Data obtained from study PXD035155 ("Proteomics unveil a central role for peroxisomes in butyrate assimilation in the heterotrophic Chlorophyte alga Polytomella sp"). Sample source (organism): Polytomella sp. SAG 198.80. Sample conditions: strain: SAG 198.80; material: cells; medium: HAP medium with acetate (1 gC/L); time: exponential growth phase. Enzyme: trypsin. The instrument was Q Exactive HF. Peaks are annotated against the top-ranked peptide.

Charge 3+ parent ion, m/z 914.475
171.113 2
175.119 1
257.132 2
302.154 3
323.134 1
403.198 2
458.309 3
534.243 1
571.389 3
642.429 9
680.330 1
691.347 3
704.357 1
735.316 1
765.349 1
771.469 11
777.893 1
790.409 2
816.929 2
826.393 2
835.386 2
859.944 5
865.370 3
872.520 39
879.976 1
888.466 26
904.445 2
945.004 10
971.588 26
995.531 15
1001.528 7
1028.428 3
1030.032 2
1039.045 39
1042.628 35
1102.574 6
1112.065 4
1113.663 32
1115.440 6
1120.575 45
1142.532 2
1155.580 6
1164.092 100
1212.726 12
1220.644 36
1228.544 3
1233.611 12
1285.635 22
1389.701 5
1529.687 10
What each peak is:
1164.09: y24²⁺
1120.58: y23²⁺
1039.05: y22²⁺
872.52: y8
1220.64: y25²⁺
1042.63: y10
1113.66: y11
971.59: y9
888.47: y19²⁺
995.53: y21²⁺
1212.73: y12
771.47: y7
945.00: y20²⁺
1529.69: b16
642.43: y6
1155.58: y24-NH3²⁺
859.94: y18²⁺
1112.07: y23-NH3²⁺
571.39: y5
302.15: b3
458.31: y4
403.20: internal AMLS
1030.03: y22-H2O²⁺
171.11: b2
175.12: y1
Peptide matches:
1. VAMLSYSTLGSGAGPDVAAVTEAIAIVR with a sodium ion in place of a proton (+21.982 Da); the site is not settled (0.90)
Precursor neutral mass: 2740.403 Da